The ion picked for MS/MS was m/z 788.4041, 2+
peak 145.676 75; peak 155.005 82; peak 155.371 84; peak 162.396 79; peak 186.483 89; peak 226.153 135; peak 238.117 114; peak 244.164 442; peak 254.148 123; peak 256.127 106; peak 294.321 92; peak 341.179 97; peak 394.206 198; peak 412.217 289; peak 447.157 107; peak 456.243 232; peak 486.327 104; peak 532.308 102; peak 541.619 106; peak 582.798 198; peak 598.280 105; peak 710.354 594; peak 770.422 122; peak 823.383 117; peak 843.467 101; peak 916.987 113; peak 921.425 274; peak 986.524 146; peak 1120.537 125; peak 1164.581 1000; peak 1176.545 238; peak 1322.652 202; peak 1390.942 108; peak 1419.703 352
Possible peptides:
#1 [Carbamidomethyl]-VPSAPGQESPIPDPK (prob. 85%)
#2 anything else (prob. 15%)
Intensity explained: 65%
Cleavages seen: 7 of 14
Observed mass: 1574.794 Da
Annotation:
ion	m/z
a2	226.153
int PSA-H2O	238.117
y2	244.164
b2	254.148
int PSA	256.127
b3	341.179
b4-H2O	394.206
b4	412.217
y4	456.243
y11^2	582.798
y14^2	710.354
b8	823.383
y11	1164.581
y13	1322.652
y14	1419.703

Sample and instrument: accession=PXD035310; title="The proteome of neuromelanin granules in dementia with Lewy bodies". The material is from Homo sapiens. The digesting enzyme was trypsin. Tandem mass spectra were obtained on Orbitrap Fusion Lumos by means of HCD fragmentation.